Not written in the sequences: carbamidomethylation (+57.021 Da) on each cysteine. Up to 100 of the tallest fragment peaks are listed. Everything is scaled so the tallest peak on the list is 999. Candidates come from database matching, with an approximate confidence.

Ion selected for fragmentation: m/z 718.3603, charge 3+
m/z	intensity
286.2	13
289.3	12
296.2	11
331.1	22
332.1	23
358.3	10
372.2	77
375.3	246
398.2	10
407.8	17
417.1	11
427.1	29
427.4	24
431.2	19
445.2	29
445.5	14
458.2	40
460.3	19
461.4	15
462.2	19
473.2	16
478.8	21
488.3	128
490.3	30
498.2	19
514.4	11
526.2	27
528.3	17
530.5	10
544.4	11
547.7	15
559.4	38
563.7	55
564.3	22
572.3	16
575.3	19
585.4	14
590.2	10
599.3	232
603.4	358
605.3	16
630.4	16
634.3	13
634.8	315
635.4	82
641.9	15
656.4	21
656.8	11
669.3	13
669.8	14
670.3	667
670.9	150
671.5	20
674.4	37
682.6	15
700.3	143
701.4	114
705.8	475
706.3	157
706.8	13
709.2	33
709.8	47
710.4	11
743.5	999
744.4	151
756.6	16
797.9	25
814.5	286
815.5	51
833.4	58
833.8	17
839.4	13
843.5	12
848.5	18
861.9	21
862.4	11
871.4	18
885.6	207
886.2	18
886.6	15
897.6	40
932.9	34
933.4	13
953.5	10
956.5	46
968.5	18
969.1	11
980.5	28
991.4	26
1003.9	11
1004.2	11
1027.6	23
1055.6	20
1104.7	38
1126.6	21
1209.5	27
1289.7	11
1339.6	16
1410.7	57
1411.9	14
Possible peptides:
- AGVMVGGGGGGAP(ox)AAAAAAP(ox)AAGAAAAK - leaning
- AGVM(ox)VGGGGGGAPAAAAAAP(ox)AAGAAAAK - doubtful
Protein match: Uncharacterized protein (AB1Y20_000961, A0AB34KAM7) | Taxon: Prymnesium parvum
Assigned peaks (top candidate): y6 at 488.3, y7 +A at 559.4, y9 +P(ox)A at 743.5, y10 +A at 814.5, y11 +A at 885.6, y12 +A at 956.5, y12^2+ at 478.8, y13 +A at 1027.6, b5 at 458.2, b15 at 1126.6, b15^2+ at 563.7, b16^2+ +A at 599.3, b17^2+ +A at 634.8, b18^2+ +A at 670.3, b21^2+ +AP(ox)A at 797.9, b22^2+ +A at 833.4, b23^2+ +G at 861.9, b24^2+ +A at 897.6, b25^2+ +A at 932.9, y18^2+ or b19^2+ at 705.8, y9 iso1 at 744.4, y10 iso1 at 815.5

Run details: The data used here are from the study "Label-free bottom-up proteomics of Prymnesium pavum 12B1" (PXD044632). This sample is of Prymnesium parvum origin. Sample details: strain: 12B1; material: lyophilized cell pellet; extract: tryptic peptides (urea/SDS lysate). Protein cleavage by trypsin. Acquired on Orbitrap Fusion with CID. Low-resolution MS/MS; allow 0.5 m/z on fragment masses.